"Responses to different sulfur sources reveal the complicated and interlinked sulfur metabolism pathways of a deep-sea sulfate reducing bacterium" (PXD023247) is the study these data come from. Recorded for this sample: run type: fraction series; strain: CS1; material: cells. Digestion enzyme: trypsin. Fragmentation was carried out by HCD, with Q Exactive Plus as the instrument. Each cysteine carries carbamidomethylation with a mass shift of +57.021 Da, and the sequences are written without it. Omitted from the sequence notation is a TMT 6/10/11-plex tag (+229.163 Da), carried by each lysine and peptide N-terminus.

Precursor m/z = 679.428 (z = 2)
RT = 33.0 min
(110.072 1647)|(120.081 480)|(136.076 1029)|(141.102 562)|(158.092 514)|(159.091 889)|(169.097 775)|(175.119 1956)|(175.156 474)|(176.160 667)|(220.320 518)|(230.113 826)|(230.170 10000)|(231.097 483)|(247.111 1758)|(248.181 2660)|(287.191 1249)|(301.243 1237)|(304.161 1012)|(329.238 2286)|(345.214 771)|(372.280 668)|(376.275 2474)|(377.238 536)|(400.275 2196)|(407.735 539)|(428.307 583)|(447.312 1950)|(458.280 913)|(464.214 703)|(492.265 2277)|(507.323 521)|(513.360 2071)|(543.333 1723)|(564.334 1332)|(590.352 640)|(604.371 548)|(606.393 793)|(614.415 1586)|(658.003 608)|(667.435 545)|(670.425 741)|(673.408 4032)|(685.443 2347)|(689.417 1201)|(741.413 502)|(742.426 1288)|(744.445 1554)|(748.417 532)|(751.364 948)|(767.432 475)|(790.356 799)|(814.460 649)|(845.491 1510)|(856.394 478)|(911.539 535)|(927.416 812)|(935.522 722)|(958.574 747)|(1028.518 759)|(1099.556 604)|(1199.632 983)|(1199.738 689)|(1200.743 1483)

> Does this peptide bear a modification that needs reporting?
None.

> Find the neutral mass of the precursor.
(m/z − 1.00728) × 2 = 1356.841 Da.

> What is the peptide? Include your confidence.
GLLTAPEAK
How sure: very high, 99%

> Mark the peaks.
230.170 cleaved tag, 287.191 b1, 372.280 a2, 376.275 y1, 400.275 b2, 447.312 y2, 513.360 b3, 667.435 b5-18, 670.425 prec-18^2, 673.408 y4, 685.443 b5, 744.445 y5, 845.491 y6, 911.539 b7, 958.574 y7